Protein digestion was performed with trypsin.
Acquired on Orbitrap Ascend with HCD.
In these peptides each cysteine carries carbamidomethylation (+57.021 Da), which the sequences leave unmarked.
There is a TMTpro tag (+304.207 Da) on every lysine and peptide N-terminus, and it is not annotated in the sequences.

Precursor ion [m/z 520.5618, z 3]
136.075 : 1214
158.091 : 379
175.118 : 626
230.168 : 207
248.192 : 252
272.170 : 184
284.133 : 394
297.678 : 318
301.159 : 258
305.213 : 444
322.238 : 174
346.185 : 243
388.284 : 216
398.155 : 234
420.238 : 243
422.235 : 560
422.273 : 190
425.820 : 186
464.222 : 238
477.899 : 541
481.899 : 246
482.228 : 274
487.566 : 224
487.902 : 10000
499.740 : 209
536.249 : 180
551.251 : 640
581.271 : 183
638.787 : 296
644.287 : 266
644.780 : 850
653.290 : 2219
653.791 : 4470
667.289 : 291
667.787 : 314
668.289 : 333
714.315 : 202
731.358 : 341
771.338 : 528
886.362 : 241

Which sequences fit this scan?
DRDGYSYGS(ph)R
Estimated probability: 0.95

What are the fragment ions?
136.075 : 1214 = imm(Y)
158.091 : 379 = y1-NH3
175.118 : 626 = y1
230.168 : 207 = n/a
248.192 : 252 = n/a
272.170 : 184 = n/a
284.133 : 394 = n/a
297.678 : 318 = n/a
301.159 : 258 = y3-H3PO4
305.213 : 444 = tag ion
322.238 : 174 = n/a
346.185 : 243 = b3²⁺
388.284 : 216 = n/a
398.155 : 234 = n/a
420.238 : 243 = b1
422.235 : 560 = n/a
422.273 : 190 = n/a
425.820 : 186 = n/a
464.222 : 238 = y4-H3PO4
477.899 : 541 = n/a
481.899 : 246 = n/a
482.228 : 274 = n/a
487.566 : 224 = n/a
487.902 : 10000 = precursor-H3PO4³⁺
499.740 : 209 = b6²⁺
536.249 : 180 = n/a
551.251 : 640 = y5-H3PO4
581.271 : 183 = b7²⁺
638.787 : 296 = n/a
644.287 : 266 = b9-H3PO4²⁺
644.780 : 850 = n/a
653.290 : 2219 = n/a
653.791 : 4470 = n/a
667.289 : 291 = n/a
667.787 : 314 = n/a
668.289 : 333 = n/a
714.315 : 202 = y6-H3PO4
731.358 : 341 = b4-NH3
771.338 : 528 = y7-H3PO4
886.362 : 241 = y8-H3PO4

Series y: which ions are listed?
y1.

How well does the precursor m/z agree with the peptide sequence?
Error in ppm: -6.5 (calculated m/z 520.5652).